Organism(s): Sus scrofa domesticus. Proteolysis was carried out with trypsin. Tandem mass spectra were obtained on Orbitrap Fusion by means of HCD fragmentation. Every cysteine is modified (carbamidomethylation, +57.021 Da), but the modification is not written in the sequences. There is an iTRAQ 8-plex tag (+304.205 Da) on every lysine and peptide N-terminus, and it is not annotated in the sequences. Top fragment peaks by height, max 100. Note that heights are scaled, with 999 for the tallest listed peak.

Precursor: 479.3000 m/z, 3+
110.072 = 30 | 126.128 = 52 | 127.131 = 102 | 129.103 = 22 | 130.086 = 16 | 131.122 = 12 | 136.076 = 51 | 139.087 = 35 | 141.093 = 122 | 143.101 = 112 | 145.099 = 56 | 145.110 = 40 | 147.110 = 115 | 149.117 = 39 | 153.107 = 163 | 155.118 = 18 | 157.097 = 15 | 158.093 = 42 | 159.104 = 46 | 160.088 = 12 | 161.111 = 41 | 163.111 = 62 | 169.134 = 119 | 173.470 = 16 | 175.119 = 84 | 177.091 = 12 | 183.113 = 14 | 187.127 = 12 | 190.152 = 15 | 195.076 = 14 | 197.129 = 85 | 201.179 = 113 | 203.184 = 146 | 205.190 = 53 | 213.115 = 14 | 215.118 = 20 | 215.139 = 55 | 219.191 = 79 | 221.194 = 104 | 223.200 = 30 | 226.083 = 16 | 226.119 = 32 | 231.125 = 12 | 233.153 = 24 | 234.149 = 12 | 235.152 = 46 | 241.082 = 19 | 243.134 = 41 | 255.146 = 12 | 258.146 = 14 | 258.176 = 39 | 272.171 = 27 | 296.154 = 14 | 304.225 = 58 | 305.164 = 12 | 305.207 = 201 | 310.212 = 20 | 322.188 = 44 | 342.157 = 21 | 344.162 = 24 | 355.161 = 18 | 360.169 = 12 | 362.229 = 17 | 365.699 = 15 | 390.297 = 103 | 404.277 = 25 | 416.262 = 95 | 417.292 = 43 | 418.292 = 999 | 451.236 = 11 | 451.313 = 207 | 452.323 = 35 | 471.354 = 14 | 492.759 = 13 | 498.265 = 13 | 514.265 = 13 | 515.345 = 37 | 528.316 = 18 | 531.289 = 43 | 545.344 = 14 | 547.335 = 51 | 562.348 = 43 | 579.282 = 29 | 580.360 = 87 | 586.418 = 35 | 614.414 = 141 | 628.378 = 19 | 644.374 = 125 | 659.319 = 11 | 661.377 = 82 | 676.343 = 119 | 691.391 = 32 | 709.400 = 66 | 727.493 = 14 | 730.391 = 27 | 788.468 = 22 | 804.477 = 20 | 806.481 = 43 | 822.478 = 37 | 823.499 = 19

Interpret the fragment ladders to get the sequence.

Precursor: m/z 479.3000; charge: 3+; neutral mass: 1434.878 Da.

From the C-terminus, the y series, with water plus one proton (19.018) as its origin:
y1 451.313: +432.295 = K(+304.21)
y2 580.360: +129.047 = E
y3 709.400: +129.040 = E
y4 822.478: +113.078 = L/I
Spacing between the final y ion and MH+: 613.41 = residues left unassigned

We read the b series from the N-terminus, starting from a proton (1.007):
b1 418.292: +417.285 = L/I with the terminal +304.21
b2 515.345: +97.053 = P
b3 614.414: +99.069 = V
b4 727.493: +113.079 = L/I
From the last b ion to the whole peptide (MH+, less water): 690.38 = residues left unassigned

The assignment is IPVLEEK, and calculation gives its mass as 1434.891 Da. These steps cannot tell L from I.

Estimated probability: 99%
Matched peaks: 451.313 = y(1); 580.360 = y(2); 709.400 = y(3); 822.478 = y(4); 418.292 = b(1); 515.345 = b(2); 614.414 = b(3); 727.493 = b(4); 562.348 = y(2)-H2O; 691.391 = y(3)-H2O; 804.477 = y(4)-H2O; 390.297 = a(1); 586.418 = a(3); 310.212 = int. PVL; 305.207 = tag ion